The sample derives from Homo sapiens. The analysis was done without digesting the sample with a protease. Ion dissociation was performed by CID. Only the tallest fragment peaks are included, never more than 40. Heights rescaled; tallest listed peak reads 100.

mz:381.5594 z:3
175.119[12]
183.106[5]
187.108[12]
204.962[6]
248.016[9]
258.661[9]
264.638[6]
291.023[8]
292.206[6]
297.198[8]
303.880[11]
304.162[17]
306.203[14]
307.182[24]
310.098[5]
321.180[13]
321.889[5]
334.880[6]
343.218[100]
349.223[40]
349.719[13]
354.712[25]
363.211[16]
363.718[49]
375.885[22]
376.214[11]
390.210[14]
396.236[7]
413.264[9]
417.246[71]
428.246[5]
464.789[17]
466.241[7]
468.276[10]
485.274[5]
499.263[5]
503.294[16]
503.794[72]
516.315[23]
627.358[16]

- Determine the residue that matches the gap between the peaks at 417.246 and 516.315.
  Spacing 99.069 -> valine (V), residue mass 99.068.

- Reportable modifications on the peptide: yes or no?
  The answer is no.

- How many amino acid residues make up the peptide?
  Number of residues: 9.

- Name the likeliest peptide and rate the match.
  1) DVRQKVLER 99%

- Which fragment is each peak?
  175.12: y_1 | 187.11: a_2 | 258.66: y_4++ | 304.16: y_2 | 343.22: y_8+++ | 354.71: b_6-H2O++ | 363.72: b_6++ | 375.89: p-NH3+++ | 413.26: internal RQK | 417.25: y_3 | 464.79: y_7++ | 499.26: b_4 | 516.32: y_4 | 627.36: b_5